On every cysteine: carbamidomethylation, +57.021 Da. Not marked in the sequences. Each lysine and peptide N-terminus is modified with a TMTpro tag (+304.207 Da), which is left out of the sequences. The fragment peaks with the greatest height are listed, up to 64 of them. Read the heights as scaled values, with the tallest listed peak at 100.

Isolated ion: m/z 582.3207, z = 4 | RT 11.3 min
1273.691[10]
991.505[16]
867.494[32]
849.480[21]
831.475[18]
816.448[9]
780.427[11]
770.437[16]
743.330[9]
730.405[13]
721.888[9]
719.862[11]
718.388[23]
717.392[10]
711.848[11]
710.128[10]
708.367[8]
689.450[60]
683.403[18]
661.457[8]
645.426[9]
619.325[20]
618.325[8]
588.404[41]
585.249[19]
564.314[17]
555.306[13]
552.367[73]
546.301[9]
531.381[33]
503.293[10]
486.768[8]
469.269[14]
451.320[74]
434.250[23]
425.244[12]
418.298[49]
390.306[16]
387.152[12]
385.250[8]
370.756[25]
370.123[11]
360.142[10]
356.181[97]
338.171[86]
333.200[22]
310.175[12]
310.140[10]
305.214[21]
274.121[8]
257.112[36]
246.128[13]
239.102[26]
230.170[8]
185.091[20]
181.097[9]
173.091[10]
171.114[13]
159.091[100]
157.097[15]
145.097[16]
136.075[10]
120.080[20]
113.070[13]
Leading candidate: LLGTPTEEQWPSMTK (almost certain, 99%)
Calculated monoisotopic mass: 2325.2536 Da | Precursor error: +0.1 ppm | Intensity explained: 52% | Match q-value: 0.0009 | Species: Homo sapiens
Peak identities:
  451.32 y1
  552.37 y2
  683.40 y3
  770.44 y4
  867.49 y5
  434.25 y5²⁺
  418.30 b1
  531.38 b2
  588.40 b3
  689.45 b4
  1273.69 b9
  333.20 y3-H2O²⁺
  849.48 y5-H2O
  425.24 y5-H2O²⁺
  711.85 y9-NH3²⁺
  390.31 a1
  661.46 a4
  157.10 int PS-CO
  171.11 int LG
  185.09 int PS
  360.14 int TEE
  387.15 int EEQ
  585.25 int PTEEQ
  159.09 Imm-W
  305.21 whole tag

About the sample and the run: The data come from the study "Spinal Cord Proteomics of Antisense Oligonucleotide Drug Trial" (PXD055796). In terms of species, the sample is from Homo sapiens. The sample: run type: fraction series; material: spinal cord tissue; extract: high-pH reversed-phase peptide fraction; fraction: 06. Protease used: trypsin. Fragment spectra were generated by HCD and measured on Orbitrap Astral.